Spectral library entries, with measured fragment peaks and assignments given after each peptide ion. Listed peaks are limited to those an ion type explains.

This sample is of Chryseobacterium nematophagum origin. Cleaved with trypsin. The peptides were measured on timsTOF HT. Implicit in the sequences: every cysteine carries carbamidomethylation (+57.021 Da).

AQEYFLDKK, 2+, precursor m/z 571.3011
(200.1065,5) "b2";
(275.2108,10) "y2";
(329.1479,9) "b3";
(376.1882,8) "internal-FLD";
(390.2359,16) "y3";
(463.2460,3) "y7-NH3++";
(464.2129,4) "a4";
(492.2098,5) "b4";
(503.3196,20) "y4";
(535.7750,5) "y8++";
(650.3874,29) "y5";
(752.3531,4) "b6";
(795.4321,4) "y6-H2O";
(813.4482,63) "y6";
(924.4857,12) "y7-H2O";
(942.4977,100) "y7";
(1052.5261,19) "y8-H2O";
(1053.5267,30) "y8-NH3";
(1141.5847,79) "precursor"
Assignment confidence: firm, 99%